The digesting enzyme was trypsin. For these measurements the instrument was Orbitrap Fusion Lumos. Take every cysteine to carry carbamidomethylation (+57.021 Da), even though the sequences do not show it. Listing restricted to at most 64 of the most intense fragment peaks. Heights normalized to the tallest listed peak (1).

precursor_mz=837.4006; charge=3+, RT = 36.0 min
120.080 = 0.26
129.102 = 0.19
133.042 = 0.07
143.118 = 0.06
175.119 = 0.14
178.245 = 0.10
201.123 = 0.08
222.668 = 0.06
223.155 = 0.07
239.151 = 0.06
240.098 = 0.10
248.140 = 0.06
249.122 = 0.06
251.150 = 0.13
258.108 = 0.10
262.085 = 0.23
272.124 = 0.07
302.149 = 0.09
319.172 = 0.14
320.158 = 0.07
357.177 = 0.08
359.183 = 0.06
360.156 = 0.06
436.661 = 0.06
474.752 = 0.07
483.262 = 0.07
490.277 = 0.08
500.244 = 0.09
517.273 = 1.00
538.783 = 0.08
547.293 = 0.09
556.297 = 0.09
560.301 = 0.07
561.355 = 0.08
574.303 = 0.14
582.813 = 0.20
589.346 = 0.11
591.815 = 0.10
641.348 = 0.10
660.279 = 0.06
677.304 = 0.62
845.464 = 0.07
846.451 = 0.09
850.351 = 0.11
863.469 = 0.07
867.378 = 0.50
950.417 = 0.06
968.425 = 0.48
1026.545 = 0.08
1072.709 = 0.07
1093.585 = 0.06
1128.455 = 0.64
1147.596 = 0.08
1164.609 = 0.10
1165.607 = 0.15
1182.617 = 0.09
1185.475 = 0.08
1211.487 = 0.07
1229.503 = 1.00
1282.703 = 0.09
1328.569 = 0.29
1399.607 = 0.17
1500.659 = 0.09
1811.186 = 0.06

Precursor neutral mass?
Neutral mass = 3 × (m/z − 1.00728) = 2509.180 Da.

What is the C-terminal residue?
Arginine (R)

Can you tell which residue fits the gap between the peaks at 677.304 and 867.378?
Difference 190.074, in line with tryptophan (W) with oxidation to kynurenine (residue mass 190.074).

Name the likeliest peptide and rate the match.
QKHLVEQFTAVTCTW[+3.9949]CPTGSR
Probability correct: 0.90
Could also be: -

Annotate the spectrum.
175.119 is y1; 319.172 is y3; 517.273 is y5; 677.304 is y6; 867.378 is y7; 968.425 is y8; 1128.455 is y9; 1229.503 is y10; 1328.569 is y11; 1399.607 is y12; 1500.659 is y13; 863.469 is b7; 556.297 is b9++; 1182.617 is b10; 591.815 is b10++; 641.348 is b11++; 302.149 is y3-NH3; 500.244 is y5-NH3; 660.279 is y6-NH3; 850.351 is y7-NH3; 950.417 is y8-H2O; 1211.487 is y10-H2O; 239.151 is b2-H2O; 120.080 is b2-H2O++; 490.277 is b4-NH3; 589.346 is b5-NH3; 845.464 is b7-H2O; 846.451 is b7-NH3; 1093.585 is b9-H2O; 547.293 is b9-H2O++; 1164.609 is b10-H2O; 1165.607 is b10-NH3; 582.813 is b10-H2O++; 201.123 is VT internal; 223.155 is HL-CO internal; 240.098 is EQ-H2O internal; 249.122 is FT internal; 251.150 is HL internal; 258.108 is EQ internal; 262.085 is TC internal; 320.158 is FTA internal; 357.177 is VEQ internal; 133.042 is imm. C(cam)

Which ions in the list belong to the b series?
b7, b9, b10 and b11.

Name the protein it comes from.
CARDB domain-containing protein (PIOMA14_I_1237, A0A0S3UJS1), residues 344 to 364; number of other genes with the same peptide: 10.

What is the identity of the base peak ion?
The ion at m/z 517.273 is y5, corresponding to the last 5 residues (PTGSR), charge 1+.

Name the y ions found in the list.
y1, y3, y5, y6, y7, y8, y9, y10, y11, y12 and y13.